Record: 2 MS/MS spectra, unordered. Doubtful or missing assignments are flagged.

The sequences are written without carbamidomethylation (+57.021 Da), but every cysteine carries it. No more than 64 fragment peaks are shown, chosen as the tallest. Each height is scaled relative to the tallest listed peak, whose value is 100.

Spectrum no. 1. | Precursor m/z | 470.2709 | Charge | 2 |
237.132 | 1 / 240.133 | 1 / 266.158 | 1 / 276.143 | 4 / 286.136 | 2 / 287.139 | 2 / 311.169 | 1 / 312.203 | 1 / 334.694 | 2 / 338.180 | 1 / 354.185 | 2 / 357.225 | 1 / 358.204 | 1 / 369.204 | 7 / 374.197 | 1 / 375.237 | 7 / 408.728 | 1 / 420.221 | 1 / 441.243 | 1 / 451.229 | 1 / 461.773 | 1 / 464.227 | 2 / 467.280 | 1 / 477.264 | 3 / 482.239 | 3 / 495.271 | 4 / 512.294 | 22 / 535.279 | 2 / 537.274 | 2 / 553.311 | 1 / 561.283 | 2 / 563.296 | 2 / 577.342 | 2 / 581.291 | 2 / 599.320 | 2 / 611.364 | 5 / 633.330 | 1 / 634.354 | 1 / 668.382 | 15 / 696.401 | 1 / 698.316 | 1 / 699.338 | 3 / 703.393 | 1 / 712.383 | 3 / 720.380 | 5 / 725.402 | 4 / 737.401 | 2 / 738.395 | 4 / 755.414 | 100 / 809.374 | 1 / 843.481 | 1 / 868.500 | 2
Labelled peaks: b4-H2O (311.169), y6²⁺ (334.694), VHT internal (338.180), y3-H2O (357.225), y3-NH3 (358.204), y7-H2O²⁺ (369.204), y3 (375.237), y4-NH3 (495.271), y4 (512.294), y5 (611.364), y6 (668.382), y7-H2O (737.401), y7-NH3 (738.395), y7 (755.414), y8 (868.500)
Peptide call: AISGVHTVR (very high)
PTMs: none; Observed mass: 938.527 Da

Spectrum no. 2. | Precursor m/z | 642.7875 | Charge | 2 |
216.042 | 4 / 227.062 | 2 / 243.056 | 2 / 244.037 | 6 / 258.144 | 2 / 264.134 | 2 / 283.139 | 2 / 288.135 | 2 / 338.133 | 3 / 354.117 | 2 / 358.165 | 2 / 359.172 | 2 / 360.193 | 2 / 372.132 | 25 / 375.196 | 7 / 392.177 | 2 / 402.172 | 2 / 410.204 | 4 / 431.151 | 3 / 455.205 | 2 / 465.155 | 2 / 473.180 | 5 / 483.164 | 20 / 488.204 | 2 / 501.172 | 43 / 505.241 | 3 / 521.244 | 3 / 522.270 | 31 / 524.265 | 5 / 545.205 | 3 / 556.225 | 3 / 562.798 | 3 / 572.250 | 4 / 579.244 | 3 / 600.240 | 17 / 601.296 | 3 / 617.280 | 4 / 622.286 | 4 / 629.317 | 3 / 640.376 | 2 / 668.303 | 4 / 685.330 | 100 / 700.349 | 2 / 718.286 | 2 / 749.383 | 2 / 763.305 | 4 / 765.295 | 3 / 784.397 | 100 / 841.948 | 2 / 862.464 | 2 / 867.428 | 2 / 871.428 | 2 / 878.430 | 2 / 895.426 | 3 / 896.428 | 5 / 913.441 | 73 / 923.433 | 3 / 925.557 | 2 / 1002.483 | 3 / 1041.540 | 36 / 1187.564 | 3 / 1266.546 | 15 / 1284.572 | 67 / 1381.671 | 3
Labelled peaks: no ion series assigned
Peptide call: not identified
Observed mass: 1283.560 Da

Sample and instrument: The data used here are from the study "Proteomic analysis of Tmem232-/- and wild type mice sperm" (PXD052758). Biological source: Mus musculus. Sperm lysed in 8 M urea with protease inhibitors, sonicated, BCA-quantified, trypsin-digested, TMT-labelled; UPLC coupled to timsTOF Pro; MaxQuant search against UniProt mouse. Enzyme used for proteolysis: trypsin. Instrument = timsTOF Pro. Multiply charged fragments may be listed at their singly charged m/z, since the data were charge-deconvoluted.